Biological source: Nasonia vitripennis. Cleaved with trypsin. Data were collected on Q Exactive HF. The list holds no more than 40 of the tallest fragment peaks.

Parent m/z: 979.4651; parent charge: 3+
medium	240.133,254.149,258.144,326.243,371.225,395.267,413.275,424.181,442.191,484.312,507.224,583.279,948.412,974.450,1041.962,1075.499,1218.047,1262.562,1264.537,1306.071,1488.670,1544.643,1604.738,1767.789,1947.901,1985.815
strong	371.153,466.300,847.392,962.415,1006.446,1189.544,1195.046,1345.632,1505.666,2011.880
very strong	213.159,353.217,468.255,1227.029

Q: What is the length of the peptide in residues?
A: Number of residues: 27.

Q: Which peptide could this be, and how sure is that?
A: VIISAPSADAPM(ox)YVC(cam)GVNLDTYDPSHK [99%]

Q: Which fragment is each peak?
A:
213.159  b2
326.243  b3
371.153  internal PSAD
395.267  b4-H2O
413.275  b4
442.191  internal PSADA
466.300  b5-H2O
468.255  y4
484.312  b5
507.224  internal PM(ox)YV
583.279  y5
847.392  y7
962.415  y8
974.450  y17-CH4SO++
1006.446  y17++
1041.962  y18++
1075.499  y9
1189.544  y10
1227.029  y22++
1262.562  y23++
1306.071  y24++
1345.632  y12
1505.666  y13
1604.738  y14
1767.789  y15
2011.880  y17